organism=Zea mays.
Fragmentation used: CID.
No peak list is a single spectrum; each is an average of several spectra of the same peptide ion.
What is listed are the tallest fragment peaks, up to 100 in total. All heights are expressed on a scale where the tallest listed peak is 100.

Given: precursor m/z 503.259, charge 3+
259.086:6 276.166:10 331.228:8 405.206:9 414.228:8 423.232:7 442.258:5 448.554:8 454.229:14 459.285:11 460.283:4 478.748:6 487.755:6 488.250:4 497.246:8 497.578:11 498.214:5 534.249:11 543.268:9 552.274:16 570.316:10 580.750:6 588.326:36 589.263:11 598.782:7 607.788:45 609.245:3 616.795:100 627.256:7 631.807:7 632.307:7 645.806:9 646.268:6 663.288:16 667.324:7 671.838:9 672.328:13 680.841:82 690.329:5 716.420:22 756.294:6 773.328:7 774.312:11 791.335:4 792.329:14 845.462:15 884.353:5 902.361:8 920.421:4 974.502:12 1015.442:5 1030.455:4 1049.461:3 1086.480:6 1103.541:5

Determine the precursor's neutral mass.
1506.755 Da, i.e. (m/z − 1.00728) × 3.

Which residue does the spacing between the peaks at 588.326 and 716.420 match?
A gap of 128.094 fits lysine (K), residue mass 128.095.

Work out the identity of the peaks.
internal EE	259.086
b2	276.166
y3	331.228
b3	405.206
y7-18^2	414.228
y7^2	423.232
y4-17	442.258
y11^3	454.229
y4	459.285
y4 13C	460.283
y8-18^2	478.748
y8^2	487.755
y8^2 13C	488.250
p-18^3	497.246
p-17^3	497.578
b4	534.249
y9-18^2	543.268
y9^2	552.274
y5-18	570.316
b9-17^2	580.750
y5	588.326
b9^2	589.263
y10-18^2	607.788
y10^2	616.795
b10^2	645.806
b5-17	646.268
b5	663.288
y11-18^2	671.838
y11-18^2 13C	672.328
y11^2	680.841
y6	716.420
b6-18	774.312
b6	792.329
y7	845.462
b7	920.421
y8	974.502
b8	1049.461
y9	1103.541

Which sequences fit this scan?
FKEEEEKEQLAK
Confidence in the match: 0.99
Next best: -